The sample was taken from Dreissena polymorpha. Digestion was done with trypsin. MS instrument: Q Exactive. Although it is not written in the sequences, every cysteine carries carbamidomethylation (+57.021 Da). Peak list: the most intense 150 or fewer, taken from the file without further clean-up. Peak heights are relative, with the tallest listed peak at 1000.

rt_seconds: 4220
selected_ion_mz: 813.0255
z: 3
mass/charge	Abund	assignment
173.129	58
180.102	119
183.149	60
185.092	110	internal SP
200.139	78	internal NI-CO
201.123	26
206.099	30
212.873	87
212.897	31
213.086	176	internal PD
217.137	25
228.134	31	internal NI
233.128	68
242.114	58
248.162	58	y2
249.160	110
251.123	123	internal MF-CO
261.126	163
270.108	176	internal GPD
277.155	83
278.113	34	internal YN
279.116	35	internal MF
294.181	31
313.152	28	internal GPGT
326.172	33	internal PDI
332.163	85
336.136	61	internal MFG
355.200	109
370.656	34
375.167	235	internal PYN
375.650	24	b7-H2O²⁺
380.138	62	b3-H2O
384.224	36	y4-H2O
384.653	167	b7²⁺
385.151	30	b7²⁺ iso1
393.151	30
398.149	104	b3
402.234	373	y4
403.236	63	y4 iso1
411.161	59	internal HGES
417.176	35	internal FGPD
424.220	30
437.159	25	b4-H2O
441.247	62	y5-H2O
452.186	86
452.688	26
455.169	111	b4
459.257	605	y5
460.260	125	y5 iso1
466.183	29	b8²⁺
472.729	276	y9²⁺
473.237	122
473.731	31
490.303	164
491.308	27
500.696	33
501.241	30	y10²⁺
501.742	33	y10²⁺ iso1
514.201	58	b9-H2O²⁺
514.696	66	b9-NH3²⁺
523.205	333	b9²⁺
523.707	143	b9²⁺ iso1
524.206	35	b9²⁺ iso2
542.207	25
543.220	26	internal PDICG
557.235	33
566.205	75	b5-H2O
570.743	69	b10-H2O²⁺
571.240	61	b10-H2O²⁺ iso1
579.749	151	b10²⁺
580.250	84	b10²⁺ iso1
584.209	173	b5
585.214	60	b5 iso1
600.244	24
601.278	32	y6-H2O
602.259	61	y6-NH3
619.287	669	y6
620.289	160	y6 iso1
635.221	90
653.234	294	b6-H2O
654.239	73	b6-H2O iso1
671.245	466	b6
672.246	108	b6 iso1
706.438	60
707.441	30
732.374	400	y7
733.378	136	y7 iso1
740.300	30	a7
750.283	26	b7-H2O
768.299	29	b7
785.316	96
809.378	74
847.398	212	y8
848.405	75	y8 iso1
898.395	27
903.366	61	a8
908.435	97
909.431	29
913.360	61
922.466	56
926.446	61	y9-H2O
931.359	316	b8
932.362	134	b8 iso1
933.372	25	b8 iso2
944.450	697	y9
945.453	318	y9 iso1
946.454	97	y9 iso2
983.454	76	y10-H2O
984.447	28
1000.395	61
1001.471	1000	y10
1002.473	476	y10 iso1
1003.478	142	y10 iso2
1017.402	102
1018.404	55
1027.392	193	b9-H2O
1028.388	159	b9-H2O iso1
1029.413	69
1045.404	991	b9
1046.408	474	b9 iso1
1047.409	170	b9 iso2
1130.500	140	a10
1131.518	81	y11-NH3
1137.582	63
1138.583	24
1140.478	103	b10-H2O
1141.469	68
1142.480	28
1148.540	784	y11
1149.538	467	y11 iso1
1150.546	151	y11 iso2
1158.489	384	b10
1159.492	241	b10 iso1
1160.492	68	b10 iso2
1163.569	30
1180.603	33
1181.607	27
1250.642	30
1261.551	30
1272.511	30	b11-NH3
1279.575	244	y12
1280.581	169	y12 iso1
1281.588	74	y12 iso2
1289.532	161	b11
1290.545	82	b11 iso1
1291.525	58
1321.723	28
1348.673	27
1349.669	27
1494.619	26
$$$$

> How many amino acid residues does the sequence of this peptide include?
Its length is 22 residues.

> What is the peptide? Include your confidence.
EMHGESPYNIMFGPDICGPGTK
How sure: 0.99

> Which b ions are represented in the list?
b3, b4, b5, b6, b7, b8, b9, b10 and b11.

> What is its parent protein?
Calreticulin (DPMN_030533, A0A9D4RI67), residues 122 to 143.

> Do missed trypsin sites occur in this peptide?
None.